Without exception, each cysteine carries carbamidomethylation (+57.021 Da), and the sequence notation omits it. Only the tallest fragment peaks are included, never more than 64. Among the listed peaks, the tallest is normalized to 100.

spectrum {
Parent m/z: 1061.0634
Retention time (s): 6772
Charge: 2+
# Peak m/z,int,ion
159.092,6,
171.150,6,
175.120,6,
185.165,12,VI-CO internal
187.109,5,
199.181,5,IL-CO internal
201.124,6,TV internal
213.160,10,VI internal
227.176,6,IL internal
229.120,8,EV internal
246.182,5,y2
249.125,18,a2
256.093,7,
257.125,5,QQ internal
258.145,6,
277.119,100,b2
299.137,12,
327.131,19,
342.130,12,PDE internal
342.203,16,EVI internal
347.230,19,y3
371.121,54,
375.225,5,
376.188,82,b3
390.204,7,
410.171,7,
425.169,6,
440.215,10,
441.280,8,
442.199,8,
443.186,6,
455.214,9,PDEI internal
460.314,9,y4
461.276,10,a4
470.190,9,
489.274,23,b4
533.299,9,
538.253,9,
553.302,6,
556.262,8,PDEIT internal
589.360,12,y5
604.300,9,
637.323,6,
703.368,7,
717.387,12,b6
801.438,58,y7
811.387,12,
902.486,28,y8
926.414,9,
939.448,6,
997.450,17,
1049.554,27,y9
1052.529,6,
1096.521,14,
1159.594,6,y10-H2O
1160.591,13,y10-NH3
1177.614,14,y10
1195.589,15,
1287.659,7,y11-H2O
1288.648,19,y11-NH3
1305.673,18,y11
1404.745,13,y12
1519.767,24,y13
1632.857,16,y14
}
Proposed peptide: FEVILDVQQFTPDEITVK
ID confidence: very high, 99%
Error: +3.8 ppm | Cleavages seen: 14 of 17 | Organism: Bombyx mori | Stretches of unproven order: F1-E2, P12-D13, V17-K18

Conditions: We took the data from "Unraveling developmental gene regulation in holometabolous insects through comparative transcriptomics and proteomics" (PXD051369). Organism(s): Bombyx mori. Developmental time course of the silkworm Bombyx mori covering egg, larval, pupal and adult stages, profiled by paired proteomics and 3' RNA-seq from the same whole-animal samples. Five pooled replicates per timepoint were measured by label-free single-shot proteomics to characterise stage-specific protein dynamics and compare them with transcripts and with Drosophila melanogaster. The sample: material: whole animal; time: pupa, day 3 post-pupation; stage: pupa. Digestion enzyme: trypsin. The instrument was Orbitrap Exploris 480, and the fragmentation method was HCD.